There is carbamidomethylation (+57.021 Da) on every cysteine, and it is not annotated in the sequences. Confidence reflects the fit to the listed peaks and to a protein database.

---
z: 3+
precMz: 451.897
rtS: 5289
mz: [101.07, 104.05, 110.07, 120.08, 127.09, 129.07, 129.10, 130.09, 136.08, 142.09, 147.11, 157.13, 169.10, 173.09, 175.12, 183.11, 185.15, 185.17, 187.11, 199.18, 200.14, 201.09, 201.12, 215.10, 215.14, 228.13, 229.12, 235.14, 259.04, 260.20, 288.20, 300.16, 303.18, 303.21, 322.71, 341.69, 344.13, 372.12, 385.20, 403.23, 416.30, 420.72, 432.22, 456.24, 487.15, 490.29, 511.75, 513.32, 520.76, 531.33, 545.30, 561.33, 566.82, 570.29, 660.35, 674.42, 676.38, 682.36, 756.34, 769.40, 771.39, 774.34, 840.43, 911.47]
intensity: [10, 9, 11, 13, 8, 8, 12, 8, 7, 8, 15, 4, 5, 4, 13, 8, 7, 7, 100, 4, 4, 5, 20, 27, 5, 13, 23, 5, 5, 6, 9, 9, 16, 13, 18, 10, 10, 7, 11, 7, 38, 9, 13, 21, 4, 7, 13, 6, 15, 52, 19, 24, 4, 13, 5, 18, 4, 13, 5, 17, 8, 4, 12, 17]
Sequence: DVVEAASHIEQR
ID confidence: 0.99
Not ruled out: none
Mods: none
Elemental formula: C56H92N18O21
Theoretical neutral mass: 1352.6684 Da
Matched intensity: 50%
Backbone bonds with an ion: 10 of 11
Protein: Integrin alpha-11 (ITGA11, Q9UKX5)
Observed mass: 1352.669 Da
Peak assignments:
- Q immonium, 101.07
- H immonium, 110.07
- y1, 175.12
- a2, 187.11
- int(VE-CO), 201.12
- b2, 215.10
- int(VE), 229.12
- int(VEA), 300.16
- y2, 303.18
- y5^2+, 341.69
- y6^2+, 385.20
- y7^2+, 420.72
- y3, 432.22
- y8^2+, 456.24
- y9-H2O^2+, 511.75
- y9^2+, 520.76
- y4, 545.30
- y10^2+, 570.29
- y5, 682.36
- y6, 769.40
- y7, 840.43
- y8, 911.47

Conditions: Sampled organism(s): Homo sapiens. Sample details: material: high-grade serous ovarian tumour tissue; clinical group: high-grade serous ovarian cancer. Proteins were subjected to digestion with trypsin. The peptide ions were fragmented by HCD.